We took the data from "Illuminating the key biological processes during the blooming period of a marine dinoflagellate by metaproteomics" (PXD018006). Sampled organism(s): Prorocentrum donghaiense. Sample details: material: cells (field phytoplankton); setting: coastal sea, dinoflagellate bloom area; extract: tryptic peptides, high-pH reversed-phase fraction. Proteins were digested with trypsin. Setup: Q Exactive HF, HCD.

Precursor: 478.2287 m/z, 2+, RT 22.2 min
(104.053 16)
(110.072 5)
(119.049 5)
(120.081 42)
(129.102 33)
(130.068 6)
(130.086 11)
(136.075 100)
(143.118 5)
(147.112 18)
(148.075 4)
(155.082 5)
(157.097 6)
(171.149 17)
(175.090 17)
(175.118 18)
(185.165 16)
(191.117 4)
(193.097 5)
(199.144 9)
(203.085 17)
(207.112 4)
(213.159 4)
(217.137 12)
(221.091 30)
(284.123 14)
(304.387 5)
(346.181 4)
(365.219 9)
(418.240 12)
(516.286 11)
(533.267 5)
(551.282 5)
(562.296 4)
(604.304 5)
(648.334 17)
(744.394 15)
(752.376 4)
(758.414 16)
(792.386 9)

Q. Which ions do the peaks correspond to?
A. 147.11 is y1 +K | 365.22 is y3 +FA | 551.28 is y5 +AD | 648.33 is y6 +P | 792.39 is y8 +GS | 221.09 is b2 +YG | 129.10 is y1-H2O | 130.09 is y1-NH3 | 533.27 is y5-H2O | 193.10 is a2 | 284.12 is internal PAD | 120.08 is immonium F | 136.08 is immonium Y

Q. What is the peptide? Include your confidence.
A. YGSPADFAK (99%)

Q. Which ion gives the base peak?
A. For m/z 136.075, the assignment is immonium Y: the immonium ion of tyrosine.